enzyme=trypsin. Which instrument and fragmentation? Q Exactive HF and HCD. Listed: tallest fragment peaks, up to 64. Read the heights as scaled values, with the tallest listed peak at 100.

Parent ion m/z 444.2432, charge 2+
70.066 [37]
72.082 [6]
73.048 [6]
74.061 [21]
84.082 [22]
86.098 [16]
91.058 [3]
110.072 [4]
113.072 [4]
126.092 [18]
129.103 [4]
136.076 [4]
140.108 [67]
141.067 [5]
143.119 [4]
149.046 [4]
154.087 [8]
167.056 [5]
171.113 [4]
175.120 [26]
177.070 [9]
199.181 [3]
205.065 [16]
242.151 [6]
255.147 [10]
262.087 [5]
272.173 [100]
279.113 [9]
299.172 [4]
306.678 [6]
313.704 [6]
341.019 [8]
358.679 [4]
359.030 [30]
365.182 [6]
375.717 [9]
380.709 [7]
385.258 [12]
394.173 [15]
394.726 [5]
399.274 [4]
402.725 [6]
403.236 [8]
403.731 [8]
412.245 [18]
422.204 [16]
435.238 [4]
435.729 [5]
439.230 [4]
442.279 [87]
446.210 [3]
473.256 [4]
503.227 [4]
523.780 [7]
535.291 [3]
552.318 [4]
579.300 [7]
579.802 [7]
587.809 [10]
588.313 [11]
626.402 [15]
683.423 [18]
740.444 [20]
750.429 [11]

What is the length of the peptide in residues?
8 residues.

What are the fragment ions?
y(1) (175.120); y(2) (272.173); y(3) (385.258); y(4) (442.279); y(5) (626.402); y(5)++ (313.704); y(6) (683.423); y(7) (740.444); b(2) (205.065); b(3) (262.087); b(4) (446.210); b(5) (503.227); y(2)-NH3 (255.147); b(2)-CH4SO (141.067); b(5)-CH4SO (439.230); b(6)-CH4SO (552.318); a(2) (177.070); prec-CH4SO++ (412.245); prec-H2O++ (435.238); prec-NH3++ (435.729); internal-GI-CO (143.119); internal-GI (171.113); internal-GK[+56.0262] (242.151); internal-GGK[+56.0262] (299.172); imm. P (70.066); imm. L/I (86.098)

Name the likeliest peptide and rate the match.
M[+15.9949]GGK[+56.0262]GIPR
Probability correct: 90%

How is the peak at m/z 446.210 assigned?
Identity of m/z 446.210: b(4) - the first 4 residues (MGGK), charge 1+.

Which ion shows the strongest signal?
It is y(2) at m/z 272.173: the last 2 residues (PR), charge 1+.

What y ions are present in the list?
y1, y2, y3, y4, y5, y6 and y7.